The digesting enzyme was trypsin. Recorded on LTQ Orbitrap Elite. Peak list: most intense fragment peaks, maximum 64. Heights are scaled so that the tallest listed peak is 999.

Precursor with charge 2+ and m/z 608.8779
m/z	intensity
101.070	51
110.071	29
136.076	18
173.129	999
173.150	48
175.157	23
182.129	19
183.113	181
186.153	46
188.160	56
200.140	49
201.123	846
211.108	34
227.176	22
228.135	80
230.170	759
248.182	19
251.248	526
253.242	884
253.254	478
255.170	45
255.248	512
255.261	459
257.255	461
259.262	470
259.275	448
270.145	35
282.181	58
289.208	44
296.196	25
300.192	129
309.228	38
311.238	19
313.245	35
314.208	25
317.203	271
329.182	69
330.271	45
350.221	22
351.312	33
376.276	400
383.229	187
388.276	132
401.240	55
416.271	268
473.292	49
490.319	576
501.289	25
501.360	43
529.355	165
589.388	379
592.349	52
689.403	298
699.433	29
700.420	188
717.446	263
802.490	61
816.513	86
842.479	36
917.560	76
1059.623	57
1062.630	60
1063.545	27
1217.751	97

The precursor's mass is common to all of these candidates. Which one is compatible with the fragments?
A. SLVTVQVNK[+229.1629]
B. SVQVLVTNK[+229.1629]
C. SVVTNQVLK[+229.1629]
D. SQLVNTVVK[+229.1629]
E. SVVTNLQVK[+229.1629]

Option A.

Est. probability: 99%
Labelled peaks:
a2	173.129
b2	201.123
intact tag	230.170
y2	490.319
y1	376.276
y3	589.388
y4	717.446
y4-NH3	700.420
b4-H2O	383.229
b2-H2O	183.113
b3	300.192
y5	816.513
y6	917.560
int(TVQ)	329.182
b3-H2O	282.181
b4	401.240
immonium Q	101.070
y2-NH3	473.292
y4-H2O	699.433
int(LVT-H2O)	296.196
int(LVT)	314.208